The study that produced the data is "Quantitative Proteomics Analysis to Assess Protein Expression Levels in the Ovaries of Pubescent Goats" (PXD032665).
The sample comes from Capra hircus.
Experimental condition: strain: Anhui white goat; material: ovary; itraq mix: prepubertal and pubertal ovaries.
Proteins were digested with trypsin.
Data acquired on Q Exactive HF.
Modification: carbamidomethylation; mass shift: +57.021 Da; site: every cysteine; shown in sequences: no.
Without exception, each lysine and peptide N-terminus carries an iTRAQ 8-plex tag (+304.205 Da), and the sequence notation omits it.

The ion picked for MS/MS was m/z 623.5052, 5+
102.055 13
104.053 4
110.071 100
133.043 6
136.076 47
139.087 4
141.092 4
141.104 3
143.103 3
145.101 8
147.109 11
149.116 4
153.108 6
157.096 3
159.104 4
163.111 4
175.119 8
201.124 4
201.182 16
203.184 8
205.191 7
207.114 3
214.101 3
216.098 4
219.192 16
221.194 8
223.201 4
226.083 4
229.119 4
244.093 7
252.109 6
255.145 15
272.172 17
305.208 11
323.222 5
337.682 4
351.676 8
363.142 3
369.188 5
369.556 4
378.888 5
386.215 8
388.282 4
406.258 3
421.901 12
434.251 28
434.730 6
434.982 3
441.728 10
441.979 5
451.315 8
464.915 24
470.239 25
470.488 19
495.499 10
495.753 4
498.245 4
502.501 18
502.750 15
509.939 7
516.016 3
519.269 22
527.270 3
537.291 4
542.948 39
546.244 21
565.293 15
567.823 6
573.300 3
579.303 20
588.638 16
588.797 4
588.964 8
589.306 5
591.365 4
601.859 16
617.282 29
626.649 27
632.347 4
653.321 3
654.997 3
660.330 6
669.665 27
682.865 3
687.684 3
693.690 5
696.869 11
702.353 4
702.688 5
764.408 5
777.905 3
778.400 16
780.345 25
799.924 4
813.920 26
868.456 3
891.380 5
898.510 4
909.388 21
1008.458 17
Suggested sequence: EMHKEEYAHNEVVEYACNPR - 99%
Mods: only the fixed ones; Mass error: -1.9 ppm; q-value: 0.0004; Source protein: Complement factor H (CFH, A0A452FF76); Protein's organism: Capra hircus; Residues whose order the peaks leave open: none
Peak assignments:
m/z 102.055: E immonium
m/z 104.053: M immonium
m/z 110.071: H immonium
m/z 133.043: C(cam) immonium
m/z 136.076: Y immonium
m/z 175.119: y_1
m/z 201.124: internal EV-CO
m/z 216.098: internal NE-CO
m/z 226.083: internal NE-H2O
m/z 229.119: internal EV
m/z 244.093: internal NE
m/z 252.109: internal HN
m/z 255.145: y_2-NH3
m/z 272.172: y_2
m/z 351.676: b_3++
m/z 369.188: y_3-NH3
m/z 378.888: b_4+++
m/z 386.215: y_3
m/z 406.258: a_1
m/z 421.901: b_5+++
m/z 434.251: b_1
m/z 464.915: b_6+++
m/z 519.269: b_7+++
m/z 537.291: a_2
m/z 542.948: b_8+++
m/z 546.244: y_4
m/z 565.293: b_2
m/z 567.823: b_4++
m/z 588.638: b_9+++
m/z 617.282: y_5
m/z 626.649: b_10+++
m/z 632.347: b_5++
m/z 669.665: b_11+++
m/z 696.869: b_6++
m/z 702.353: b_3
m/z 702.688: b_12+++
m/z 778.400: b_7++
m/z 780.345: y_6
m/z 813.920: b_8++
m/z 891.380: y_7-H2O
m/z 909.388: y_7
m/z 1008.458: y_8